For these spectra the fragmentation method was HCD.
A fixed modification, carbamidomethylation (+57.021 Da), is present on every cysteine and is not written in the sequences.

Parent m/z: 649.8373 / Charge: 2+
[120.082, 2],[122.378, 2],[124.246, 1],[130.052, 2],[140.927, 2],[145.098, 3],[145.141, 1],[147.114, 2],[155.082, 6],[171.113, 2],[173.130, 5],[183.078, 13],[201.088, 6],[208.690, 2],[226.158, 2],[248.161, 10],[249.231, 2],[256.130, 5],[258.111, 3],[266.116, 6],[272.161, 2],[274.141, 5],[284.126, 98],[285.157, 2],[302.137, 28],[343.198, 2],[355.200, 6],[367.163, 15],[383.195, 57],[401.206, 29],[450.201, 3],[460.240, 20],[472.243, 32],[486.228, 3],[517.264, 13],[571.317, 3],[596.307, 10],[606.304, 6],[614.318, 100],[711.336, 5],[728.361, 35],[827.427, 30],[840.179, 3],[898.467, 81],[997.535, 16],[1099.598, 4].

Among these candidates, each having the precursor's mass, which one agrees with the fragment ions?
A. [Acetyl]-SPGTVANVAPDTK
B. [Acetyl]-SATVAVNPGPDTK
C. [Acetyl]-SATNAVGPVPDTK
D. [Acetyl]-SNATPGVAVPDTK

Candidate B: [Acetyl]-SATVAVNPGPDTK. The b and y ions that match come to 5 for A, 15 for B, 7 for C and 4 for D.

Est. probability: 0.99
Identified fragments: b1 (130.052); y1 (147.114); internal PG (155.082); internal VA (171.113); b2-H2O (183.078); b2 (201.088); y2 (248.161); internal ATV (272.161); a3 (274.141); b3-H2O (284.126); internal AVN (285.157); b3 (302.137); internal ATVA (343.198); internal PGPD (367.163); b4-H2O (383.195); b4 (401.206); y4 (460.240); b5 (472.243); y5 (517.264); b6 (571.317); y6-H2O (596.307); y6 (614.318); y7-NH3 (711.336); y7 (728.361); y8 (827.427); y9 (898.467); y10 (997.535)